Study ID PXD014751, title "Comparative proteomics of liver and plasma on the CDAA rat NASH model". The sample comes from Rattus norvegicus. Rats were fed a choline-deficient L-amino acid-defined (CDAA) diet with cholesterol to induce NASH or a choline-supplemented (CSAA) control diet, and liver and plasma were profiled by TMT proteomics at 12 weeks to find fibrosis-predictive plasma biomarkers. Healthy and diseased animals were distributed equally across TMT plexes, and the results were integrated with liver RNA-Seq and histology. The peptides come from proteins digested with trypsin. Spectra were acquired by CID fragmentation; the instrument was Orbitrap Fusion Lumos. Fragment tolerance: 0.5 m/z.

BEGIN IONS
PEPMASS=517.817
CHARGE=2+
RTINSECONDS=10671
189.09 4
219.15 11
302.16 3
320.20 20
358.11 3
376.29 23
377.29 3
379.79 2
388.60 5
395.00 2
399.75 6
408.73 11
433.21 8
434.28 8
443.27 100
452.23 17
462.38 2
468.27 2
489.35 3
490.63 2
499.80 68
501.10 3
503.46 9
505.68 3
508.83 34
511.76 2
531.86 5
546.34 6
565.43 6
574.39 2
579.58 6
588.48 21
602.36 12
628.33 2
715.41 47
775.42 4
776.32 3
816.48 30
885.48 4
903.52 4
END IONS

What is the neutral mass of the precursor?
1033.619 Da = 2 × (m/z − 1.00728).

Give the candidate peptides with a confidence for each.
- (+229.16)-GTTIITSL	confident, 99%

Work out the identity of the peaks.
219.15 is y2, 320.20 is y3, 433.21 is y4, 546.34 is y5, 489.35 is b3, 602.36 is b4, 715.41 is b5, 816.48 is b6, 903.52 is b7, 302.16 is y3-H2O, 885.48 is b7-H2O, 574.39 is a4, 508.83 is p-H2O(2+)

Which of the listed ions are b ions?
b3, b4, b5, b6 and b7.

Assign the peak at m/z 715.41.
Identity of m/z 715.41: b5 - the first 5 residues (GTTII), charge 1+.

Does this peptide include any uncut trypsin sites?
Missed cleavages: none.

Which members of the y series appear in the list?
y2, y3, y4 and y5.